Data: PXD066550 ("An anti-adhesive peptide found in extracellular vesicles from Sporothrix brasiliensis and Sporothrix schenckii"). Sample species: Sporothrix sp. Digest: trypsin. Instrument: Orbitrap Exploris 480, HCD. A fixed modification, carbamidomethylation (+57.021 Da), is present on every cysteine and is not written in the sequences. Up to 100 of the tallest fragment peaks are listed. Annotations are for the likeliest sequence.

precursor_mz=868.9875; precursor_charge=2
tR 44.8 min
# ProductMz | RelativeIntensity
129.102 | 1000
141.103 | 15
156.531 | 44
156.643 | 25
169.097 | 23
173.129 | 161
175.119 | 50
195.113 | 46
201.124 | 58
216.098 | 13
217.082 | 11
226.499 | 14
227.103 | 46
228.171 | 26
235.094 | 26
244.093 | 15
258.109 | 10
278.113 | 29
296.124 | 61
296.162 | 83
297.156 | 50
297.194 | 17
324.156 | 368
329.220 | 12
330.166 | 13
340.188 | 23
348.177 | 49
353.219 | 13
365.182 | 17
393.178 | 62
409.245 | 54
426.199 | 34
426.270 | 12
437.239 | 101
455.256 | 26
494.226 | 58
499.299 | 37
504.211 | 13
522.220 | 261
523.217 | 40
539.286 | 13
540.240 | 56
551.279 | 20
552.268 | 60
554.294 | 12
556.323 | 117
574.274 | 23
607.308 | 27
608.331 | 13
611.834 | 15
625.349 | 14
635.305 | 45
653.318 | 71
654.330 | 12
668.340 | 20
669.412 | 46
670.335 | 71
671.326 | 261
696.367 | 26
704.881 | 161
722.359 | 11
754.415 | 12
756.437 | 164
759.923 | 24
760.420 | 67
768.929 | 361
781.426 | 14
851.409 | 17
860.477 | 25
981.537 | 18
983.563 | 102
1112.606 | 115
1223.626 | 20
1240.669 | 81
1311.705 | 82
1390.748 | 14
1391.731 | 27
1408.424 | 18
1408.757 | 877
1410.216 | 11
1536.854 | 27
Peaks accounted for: 175.119 y1 +R, 499.299 y4 +PQV, 556.323 y5 +G, 669.412 y6 +L, 756.437 y7 +S, 983.563 y9 +NI, 1112.606 y10 +E, 1240.669 y11 +Q, 1311.705 y12 +A, 1408.757 y13 +P, 704.881 y13^2+, 1536.854 y14 +K, 768.929 y14^2+, 201.124 b2 +TV, 329.220 b3 +K, 426.270 b4 +P, 754.415 b7 +AQE, 981.537 b9 +NI, 611.834 y11-H2O^2+, 1390.748 y13-H2O, 1391.731 y13-NH3, 696.367 y13-NH3^2+, 759.923 y14-H2O^2+, 760.420 y14-NH3^2+, 409.245 b4-NH3, 173.129 a2, 860.477 precursor-NH3^2+, 141.103 PA-CO internal, 169.097 PA internal, 216.098 EN-CO internal, 228.171 VK internal, 244.093 EN internal, 258.109 QE internal, 297.156 PAQ internal, 297.194 KPA internal, 426.199 PAQE internal, 540.240 PAQEN internal
Likeliest peptide: TVKPAQENISLGPQVR
Probability correct: 99%
PTMs: none; Explained intensity: 49%; Backbone bonds with an ion: 11 of 15; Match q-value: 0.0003; Precursor neutral mass: 1735.960 Da